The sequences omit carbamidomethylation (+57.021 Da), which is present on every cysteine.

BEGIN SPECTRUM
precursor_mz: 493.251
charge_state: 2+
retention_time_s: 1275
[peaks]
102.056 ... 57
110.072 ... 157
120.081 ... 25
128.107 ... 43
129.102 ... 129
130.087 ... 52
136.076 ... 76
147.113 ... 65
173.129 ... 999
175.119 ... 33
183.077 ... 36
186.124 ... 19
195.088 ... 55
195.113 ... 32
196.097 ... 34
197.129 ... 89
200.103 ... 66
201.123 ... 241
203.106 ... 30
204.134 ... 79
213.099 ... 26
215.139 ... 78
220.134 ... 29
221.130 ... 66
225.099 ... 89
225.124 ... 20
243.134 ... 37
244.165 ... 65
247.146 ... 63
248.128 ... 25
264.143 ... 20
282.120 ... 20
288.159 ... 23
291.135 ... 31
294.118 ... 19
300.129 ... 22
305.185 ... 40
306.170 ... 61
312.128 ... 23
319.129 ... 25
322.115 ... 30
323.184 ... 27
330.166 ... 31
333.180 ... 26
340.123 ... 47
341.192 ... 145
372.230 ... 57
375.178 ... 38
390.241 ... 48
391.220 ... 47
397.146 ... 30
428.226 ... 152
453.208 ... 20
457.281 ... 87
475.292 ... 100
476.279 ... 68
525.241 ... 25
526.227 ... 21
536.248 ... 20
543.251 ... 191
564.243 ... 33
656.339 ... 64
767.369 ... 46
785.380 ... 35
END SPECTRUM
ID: SLEIN(+0.98)SHGK - firm
Modifications: deamidation on N5; Matched intensity: 66%; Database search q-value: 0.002; Source protein: Apolipophorins (apolpp, Q9V496); Organism: Drosophila melanogaster; Measured neutral mass: 984.487 Da
What each peak is:
173.129	a2
201.123	b2
543.251	y5
110.072	H immonium
428.226	y4
341.192	y3
129.102	y1-H2O
225.099	SH internal
204.134	y2
215.139	LE-CO internal
147.113	y1
656.339	y6
102.056	E immonium
195.088	HG internal
130.087	y1-NH3
340.123	N(+0.98)SH internal
767.369	y7-H2O
243.134	LE internal
785.380	y7
330.166	b3
322.115	N(+0.98)SH-H2O internal
397.146	N(+0.98)SHG internal
323.184	y3-H2O
525.241	y5-H2O
526.227	y5-NH3
453.208	IN(+0.98)SH internal
282.120	SHG internal
225.124	LE-H2O internal
186.124	y2-H2O

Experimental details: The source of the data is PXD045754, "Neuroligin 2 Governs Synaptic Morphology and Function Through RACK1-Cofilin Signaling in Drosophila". Organism(s): Drosophila melanogaster. Sample conditions: extract: affinity pull-down. The proteins had been digested by trypsin. Peptides were fragmented with HCD and the spectra were recorded on Q Exactive.